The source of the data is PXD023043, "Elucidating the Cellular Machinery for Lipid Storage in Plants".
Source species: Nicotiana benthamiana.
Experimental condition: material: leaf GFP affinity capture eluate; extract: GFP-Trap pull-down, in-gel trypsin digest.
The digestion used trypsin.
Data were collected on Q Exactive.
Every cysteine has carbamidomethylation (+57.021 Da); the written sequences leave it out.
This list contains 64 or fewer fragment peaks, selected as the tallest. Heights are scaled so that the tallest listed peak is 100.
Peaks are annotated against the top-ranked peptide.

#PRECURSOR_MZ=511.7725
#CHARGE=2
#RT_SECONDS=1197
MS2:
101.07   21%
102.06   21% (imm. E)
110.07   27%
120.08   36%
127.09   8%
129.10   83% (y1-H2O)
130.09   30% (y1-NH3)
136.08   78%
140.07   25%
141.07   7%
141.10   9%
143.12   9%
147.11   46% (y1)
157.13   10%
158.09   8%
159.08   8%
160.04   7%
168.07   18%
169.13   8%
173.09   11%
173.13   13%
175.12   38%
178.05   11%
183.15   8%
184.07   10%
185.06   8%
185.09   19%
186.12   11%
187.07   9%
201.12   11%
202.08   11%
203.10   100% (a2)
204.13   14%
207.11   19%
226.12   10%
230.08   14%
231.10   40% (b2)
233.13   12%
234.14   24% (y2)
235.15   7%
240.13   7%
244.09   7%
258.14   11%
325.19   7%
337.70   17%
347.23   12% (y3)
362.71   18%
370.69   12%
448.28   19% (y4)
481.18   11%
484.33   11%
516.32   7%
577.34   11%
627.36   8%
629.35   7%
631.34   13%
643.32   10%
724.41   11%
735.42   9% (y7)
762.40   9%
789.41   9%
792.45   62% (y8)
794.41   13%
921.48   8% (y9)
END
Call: TEGSSITLSK
Confidence in the match: almost certain, 99%
Elemental formula: C42H75N11O18
Mass error: +1.3 ppm
Explained intensity: 39%
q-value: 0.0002
Order not fixed by the main ion series: S4-I6